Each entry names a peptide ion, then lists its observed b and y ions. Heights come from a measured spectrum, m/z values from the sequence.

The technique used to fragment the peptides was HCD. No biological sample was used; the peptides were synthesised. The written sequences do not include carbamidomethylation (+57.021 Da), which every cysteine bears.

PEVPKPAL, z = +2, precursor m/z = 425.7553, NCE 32
BEGIN PEAKS
m/z = 227.103 int = 100 assignment = b2;
m/z = 300.192 int = 95 assignment = y3;
m/z = 525.340 int = 47 assignment = y5;
m/z = 624.408 int = 24 assignment = y6;
m/z = 326.171 int = 19 assignment = b3;
m/z = 428.287 int = 12 assignment = y4;
m/z = 753.451 int = 12 assignment = y7;
m/z = 132.102 int = 6 assignment = y1;
m/z = 324.689 int = 5 assignment = b6^2;
m/z = 360.208 int = 5 assignment = b7^2;
m/z = 203.139 int = 4 assignment = y2
END PEAKS

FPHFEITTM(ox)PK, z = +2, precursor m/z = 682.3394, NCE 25
BEGIN PEAKS
m/z = 560.279 int = 100 assignment = y9^2;
m/z = 608.805 int = 8 assignment = y10^2;
m/z = 982.491 int = 7 assignment = y8;
m/z = 835.423 int = 5 assignment = y7;
m/z = 244.166 int = 4 assignment = y2;
m/z = 382.187 int = 4 assignment = b3;
m/z = 1119.550 int = 4 assignment = y9;
m/z = 245.128 int = 2 assignment = b2;
m/z = 593.296 int = 2 assignment = y5;
m/z = 706.380 int = 2 assignment = y6;
m/z = 529.256 int = 1 assignment = b4
END PEAKS

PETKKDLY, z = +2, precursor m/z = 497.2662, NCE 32
BEGIN PEAKS
m/z = 182.081 int = 100 assignment = y1;
m/z = 227.103 int = 87 assignment = b2;
m/z = 896.472 int = 74 assignment = y7;
m/z = 767.430 int = 67 assignment = y6;
m/z = 406.729 int = 59 assignment = b7^2;
m/z = 538.287 int = 41 assignment = y4;
m/z = 666.382 int = 31 assignment = y5;
m/z = 295.165 int = 26 assignment = y2;
m/z = 699.367 int = 26 assignment = b6;
m/z = 812.451 int = 26 assignment = b7;
m/z = 350.187 int = 18 assignment = b6^2;
m/z = 328.150 int = 15 assignment = b3;
m/z = 456.245 int = 10 assignment = b4
END PEAKS

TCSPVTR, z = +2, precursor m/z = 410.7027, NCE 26
BEGIN PEAKS
m/z = 559.320 int = 100 assignment = y5;
m/z = 472.288 int = 70 assignment = y4;
m/z = 262.086 int = 25 assignment = b2;
m/z = 236.648 int = 11 assignment = y4^2;
m/z = 360.179 int = 9 assignment = y6^2;
m/z = 349.118 int = 8 assignment = b3;
m/z = 719.350 int = 8 assignment = y6;
m/z = 175.119 int = 6 assignment = y1;
m/z = 375.235 int = 6 assignment = y3;
m/z = 276.167 int = 5 assignment = y2;
m/z = 280.164 int = 2 assignment = y5^2
END PEAKS

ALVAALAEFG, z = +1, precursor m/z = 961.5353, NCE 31
BEGIN PEAKS
m/z = 426.271 int = 100 assignment = b5;
m/z = 355.234 int = 59 assignment = b4;
m/z = 539.355 int = 54 assignment = b6;
m/z = 284.197 int = 42 assignment = b3;
m/z = 610.392 int = 30 assignment = b7;
m/z = 185.128 int = 26 assignment = b2;
m/z = 739.435 int = 18 assignment = b8;
m/z = 223.108 int = 12 assignment = y2
END PEAKS

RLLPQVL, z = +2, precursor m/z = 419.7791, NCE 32
BEGIN PEAKS
m/z = 608.388 int = 100 assignment = b5;
m/z = 383.277 int = 58 assignment = b3;
m/z = 707.456 int = 17 assignment = b6;
m/z = 132.102 int = 15 assignment = y1;
m/z = 231.170 int = 9 assignment = y2;
m/z = 270.192 int = 4 assignment = b2;
m/z = 304.698 int = 4 assignment = b5^2;
m/z = 240.668 int = 3 assignment = b4^2;
m/z = 480.329 int = 3 assignment = b4
END PEAKS

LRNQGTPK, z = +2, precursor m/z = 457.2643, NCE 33
BEGIN PEAKS
m/z = 244.166 int = 100 assignment = y2;
m/z = 670.363 int = 87 assignment = b6;
m/z = 147.113 int = 31 assignment = y1;
m/z = 569.315 int = 19 assignment = b5;
m/z = 512.294 int = 9 assignment = b4;
m/z = 384.235 int = 7 assignment = b3;
m/z = 270.192 int = 5 assignment = b2;
m/z = 335.685 int = 4 assignment = b6^2;
m/z = 644.336 int = 4 assignment = y6;
m/z = 767.416 int = 3 assignment = b7;
m/z = 285.161 int = 2 assignment = b5^2;
m/z = 345.213 int = 2 assignment = y3
END PEAKS

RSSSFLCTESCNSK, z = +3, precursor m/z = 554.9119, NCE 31
BEGIN PEAKS
m/z = 565.273 int = 100 assignment = b5;
m/z = 678.357 int = 58 assignment = b6;
m/z = 825.341 int = 41 assignment = y7;
m/z = 595.250 int = 36 assignment = y5;
m/z = 724.293 int = 22 assignment = y6;
m/z = 985.371 int = 16 assignment = y8;
m/z = 147.113 int = 14 assignment = y1;
m/z = 418.204 int = 14 assignment = b4;
m/z = 838.388 int = 10 assignment = b7;
m/z = 508.218 int = 8 assignment = y4;
m/z = 339.682 int = 6 assignment = b6^2;
m/z = 348.188 int = 6 assignment = y3;
m/z = 493.189 int = 6 assignment = y8^2;
m/z = 234.145 int = 5 assignment = y2;
m/z = 939.435 int = 3 assignment = b8;
m/z = 1098.455 int = 2 assignment = y9;
m/z = 413.174 int = 1 assignment = y7^2;
m/z = 419.697 int = 1 assignment = b7^2
END PEAKS

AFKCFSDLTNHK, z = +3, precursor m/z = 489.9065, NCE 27
BEGIN PEAKS
m/z = 625.303 int = 100 assignment = y10^2;
m/z = 499.262 int = 66 assignment = y4;
m/z = 561.256 int = 41 assignment = y9^2;
m/z = 856.366 int = 41 assignment = b7;
m/z = 698.838 int = 39 assignment = y11^2;
m/z = 727.373 int = 39 assignment = y6;
m/z = 612.346 int = 33 assignment = y5;
m/z = 306.677 int = 27 assignment = y5^2;
m/z = 814.405 int = 23 assignment = y7;
m/z = 147.113 int = 22 assignment = y1;
m/z = 398.215 int = 18 assignment = y3;
m/z = 219.113 int = 16 assignment = b2;
m/z = 1121.504 int = 14 assignment = y9;
m/z = 428.687 int = 12 assignment = b7^2;
m/z = 284.172 int = 11 assignment = y2;
m/z = 481.241 int = 11 assignment = y8^2;
m/z = 371.173 int = 10 assignment = b6^2;
m/z = 507.238 int = 10 assignment = b4;
m/z = 654.307 int = 10 assignment = b5;
m/z = 364.190 int = 9 assignment = y6^2;
m/z = 407.706 int = 9 assignment = y7^2;
m/z = 961.474 int = 9 assignment = y8;
m/z = 250.135 int = 8 assignment = y4^2;
m/z = 741.339 int = 3 assignment = b6;
m/z = 485.229 int = 2 assignment = b8^2;
m/z = 1184.541 int = 2 assignment = b10
END PEAKS

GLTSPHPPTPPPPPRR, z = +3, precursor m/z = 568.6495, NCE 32
BEGIN PEAKS
m/z = 556.322 int = 100 assignment = y10^2;
m/z = 408.746 int = 41 assignment = y7^2;
m/z = 767.418 int = 40 assignment = y14^2;
m/z = 673.378 int = 35 assignment = y12^2;
m/z = 622.378 int = 30 assignment = y5;
m/z = 888.457 int = 26 assignment = b9;
m/z = 525.326 int = 20 assignment = y4;
m/z = 716.894 int = 16 assignment = y13^2;
m/z = 719.431 int = 16 assignment = y6;
m/z = 175.119 int = 15 assignment = y1;
m/z = 171.113 int = 13 assignment = b2;
m/z = 360.219 int = 12 assignment = y6^2;
m/z = 311.693 int = 10 assignment = y5^2;
m/z = 593.304 int = 10 assignment = b6;
m/z = 624.852 int = 10 assignment = y11^2;
m/z = 507.796 int = 8 assignment = y9^2;
m/z = 272.160 int = 7 assignment = b3;
m/z = 541.785 int = 6 assignment = b11^2;
m/z = 816.484 int = 6 assignment = y7;
m/z = 428.273 int = 4 assignment = y3;
m/z = 493.259 int = 4 assignment = b10^2;
m/z = 787.410 int = 3 assignment = b8;
m/z = 1111.637 int = 3 assignment = y10;
m/z = 263.166 int = 2 assignment = y4^2;
m/z = 459.269 int = 2 assignment = y8^2;
m/z = 690.357 int = 2 assignment = b7;
m/z = 1014.584 int = 2 assignment = y9;
m/z = 297.156 int = 1 assignment = b6^2;
m/z = 394.208 int = 1 assignment = b8^2;
m/z = 590.311 int = 1 assignment = b12^2;
m/z = 917.532 int = 1 assignment = y8
END PEAKS